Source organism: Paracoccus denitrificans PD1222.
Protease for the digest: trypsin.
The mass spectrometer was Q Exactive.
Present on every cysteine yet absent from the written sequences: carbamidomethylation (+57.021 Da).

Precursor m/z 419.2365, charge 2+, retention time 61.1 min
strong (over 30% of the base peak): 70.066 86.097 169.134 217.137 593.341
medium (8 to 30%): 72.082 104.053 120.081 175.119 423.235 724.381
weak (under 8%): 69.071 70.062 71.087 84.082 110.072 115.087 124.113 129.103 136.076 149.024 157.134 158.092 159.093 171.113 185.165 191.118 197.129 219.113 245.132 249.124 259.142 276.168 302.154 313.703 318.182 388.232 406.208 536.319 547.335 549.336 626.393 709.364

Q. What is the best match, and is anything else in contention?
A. IMGIFTR
Estimated confidence: secure

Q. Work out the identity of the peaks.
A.
- 86.097: imm L/I
- 593.341: y5
- 217.137: a2
- 724.381: y6
- 120.081: imm F
- 175.119: y1
- 423.235: y3
- 104.053: imm M
- 245.132: b2
- 406.208: y3-NH3
- 302.154: b3
- 259.142: y2-NH3
- 171.113: internal-GI
- 158.092: y1-NH3
- 536.319: y4
- 249.124: internal-FT
- 276.168: y2
- 318.182: internal-GIF

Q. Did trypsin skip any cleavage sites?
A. There are none.

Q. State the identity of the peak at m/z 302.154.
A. The ion observed at m/z 302.154 is b3. It represents the first 3 residues (IMG), charge 1+.